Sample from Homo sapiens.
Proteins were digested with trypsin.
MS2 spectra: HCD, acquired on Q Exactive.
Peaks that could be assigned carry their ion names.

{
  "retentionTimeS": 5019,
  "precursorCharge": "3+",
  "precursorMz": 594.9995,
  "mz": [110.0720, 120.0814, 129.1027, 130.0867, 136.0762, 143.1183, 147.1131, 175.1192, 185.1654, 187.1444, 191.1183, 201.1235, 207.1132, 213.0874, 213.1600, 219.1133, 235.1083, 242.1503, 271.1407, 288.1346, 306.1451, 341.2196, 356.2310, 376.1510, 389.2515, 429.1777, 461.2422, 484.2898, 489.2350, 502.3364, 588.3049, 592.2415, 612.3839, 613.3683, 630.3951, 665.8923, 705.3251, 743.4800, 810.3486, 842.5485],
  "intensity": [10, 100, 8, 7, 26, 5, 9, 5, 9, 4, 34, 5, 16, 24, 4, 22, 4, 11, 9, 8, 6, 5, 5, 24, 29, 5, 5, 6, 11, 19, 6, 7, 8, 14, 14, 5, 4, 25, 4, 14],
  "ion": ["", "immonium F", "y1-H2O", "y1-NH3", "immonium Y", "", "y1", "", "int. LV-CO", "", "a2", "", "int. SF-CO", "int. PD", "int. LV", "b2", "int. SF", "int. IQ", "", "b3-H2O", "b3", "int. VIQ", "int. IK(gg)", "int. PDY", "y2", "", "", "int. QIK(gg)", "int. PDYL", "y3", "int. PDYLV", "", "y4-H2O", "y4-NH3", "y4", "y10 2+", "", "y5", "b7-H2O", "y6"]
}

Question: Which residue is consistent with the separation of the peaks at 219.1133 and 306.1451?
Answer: Measured gap 87.0318 versus residue mass 87.0320: a match to serine (S).

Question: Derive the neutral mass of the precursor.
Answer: Result 1781.977 Da; calc: (m/z − 1.00728) × 3.

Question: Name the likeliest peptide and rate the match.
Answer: FASFPDYLVIQIK(gg)K
Estimated confidence: firm

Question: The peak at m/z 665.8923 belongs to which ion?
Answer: m/z 665.8923 is identified as y10 2+, representing the last 10 residues (PDYLVIQIKK), charge 2+.

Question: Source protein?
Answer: Ubiquitin carboxyl-terminal hydrolase 5 (USP5, P45974), residues 562 to 575.

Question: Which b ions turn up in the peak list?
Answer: b2 and b3.

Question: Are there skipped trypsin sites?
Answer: Zero missed sites.